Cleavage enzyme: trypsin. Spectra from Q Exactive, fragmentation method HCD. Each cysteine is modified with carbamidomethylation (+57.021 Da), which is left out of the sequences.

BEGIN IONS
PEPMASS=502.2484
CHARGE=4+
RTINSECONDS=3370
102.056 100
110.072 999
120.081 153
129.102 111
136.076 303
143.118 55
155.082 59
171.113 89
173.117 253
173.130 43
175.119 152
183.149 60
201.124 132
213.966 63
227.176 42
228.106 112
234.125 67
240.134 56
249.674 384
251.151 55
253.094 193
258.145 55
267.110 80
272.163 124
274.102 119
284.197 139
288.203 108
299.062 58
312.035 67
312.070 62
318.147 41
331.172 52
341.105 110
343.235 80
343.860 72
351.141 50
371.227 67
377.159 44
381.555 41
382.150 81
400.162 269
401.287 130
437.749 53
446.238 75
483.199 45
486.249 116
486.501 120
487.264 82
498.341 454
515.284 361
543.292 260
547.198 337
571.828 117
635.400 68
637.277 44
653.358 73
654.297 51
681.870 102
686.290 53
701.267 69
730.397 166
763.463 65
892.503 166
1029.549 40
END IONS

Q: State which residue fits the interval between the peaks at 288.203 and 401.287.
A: Spacing 113.084 -> leucine or isoleucine (L/I), residue mass 113.084.

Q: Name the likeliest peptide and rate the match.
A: HDFM[Oxidation]PGYLHEQHPLLR
Probability: 0.99

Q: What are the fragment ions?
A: 175.119 (y1), 288.203 (y2), 401.287 (y3), 498.341 (y4), 249.674 (y4++), 635.400 (y5), 763.463 (y6), 892.503 (y7), 515.284 (y8++), 343.860 (y8+++), 571.828 (y9++), 381.555 (y9+++), 653.358 (y10++), 681.870 (y11++), 730.397 (y12++), 487.264 (y12+++), 253.094 (b2), 400.162 (b3), 547.198 (b4), 274.102 (b4++), 701.267 (b6), 351.141 (b6++), 686.290 (b11++), 437.749 (y7-H2O++), 382.150 (b3-H2O), 483.199 (b4-CH4SO), 637.277 (b6-CH4SO), 486.249 (precursor-CH4SO++++), 155.082 (int PG), 227.176 (int LL), 251.151 (int LH), 267.110 (int HE), 318.147 (int PGY), 102.056 (imm(E)), 110.072 (imm(H)), 120.081 (imm(F)), 136.076 (imm(Y)), 486.501 (precursor-CH4SO++++ isotope)

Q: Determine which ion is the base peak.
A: mz=110.072; ion=imm(H); description=the immonium ion of histidine

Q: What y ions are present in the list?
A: y1, y2, y3, y4, y5, y6, y7, y8, y9, y10, y11 and y12.

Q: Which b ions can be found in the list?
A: b2, b3, b4, b6 and b11.